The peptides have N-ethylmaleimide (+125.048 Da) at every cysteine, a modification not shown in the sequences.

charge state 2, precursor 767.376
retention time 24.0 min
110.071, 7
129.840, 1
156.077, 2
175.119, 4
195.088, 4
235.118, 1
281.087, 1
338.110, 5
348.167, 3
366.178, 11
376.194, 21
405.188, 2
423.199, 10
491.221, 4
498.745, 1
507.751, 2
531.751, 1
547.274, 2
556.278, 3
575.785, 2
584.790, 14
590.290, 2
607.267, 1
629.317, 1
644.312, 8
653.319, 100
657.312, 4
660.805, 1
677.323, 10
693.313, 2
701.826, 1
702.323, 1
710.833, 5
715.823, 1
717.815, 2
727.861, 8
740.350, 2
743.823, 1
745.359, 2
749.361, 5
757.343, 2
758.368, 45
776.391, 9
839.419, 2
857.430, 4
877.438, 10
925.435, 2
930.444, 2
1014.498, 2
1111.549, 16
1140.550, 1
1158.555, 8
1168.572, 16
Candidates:
* LDHGPHTVSVDSNR (very high)
Modified residues: none
Share of listed intensity explained: 77%
Bond coverage: 12 of 13
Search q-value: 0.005
Observed mass: 1532.737 Da
Cleavage: one end was not made by the enzyme
Residues whose order the peaks leave open: S12-N13
Peak assignments: 110.071 [immonium H] | 175.119 [y1] | 195.088 [internal-HG] | 235.118 [internal-PH] | 348.167 [b3-H2O] | 366.178 [b3] | 376.194 [y3] | 405.188 [b4-H2O] | 423.199 [b4] | 491.221 [y4] | 498.745 [y9-H2O++] | 507.751 [y9++] | 547.274 [y10-H2O++] | 556.278 [y10++] | 575.785 [y11-H2O++] | 584.790 [y11++] | 590.290 [y5] | 629.317 [a6] | 644.312 [y12-H2O++] | 653.319 [y12++] | 657.312 [b6] | 677.323 [y6] | 701.826 [y13-H2O++] | 702.323 [y13-NH3++] | 710.833 [y13++] | 740.350 [b7-H2O] | 776.391 [y7] | 839.419 [b8-H2O] | 857.430 [b8] | 877.438 [y8] | 1014.498 [y9] | 1111.549 [y10] | 1140.550 [b11-H2O] | 1158.555 [b11] | 1168.572 [y11]

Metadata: The sample was sourced from Drosophila melanogaster. The proteins were cleaved with trypsin. Spectra were recorded on Q Exactive Plus using HCD fragmentation.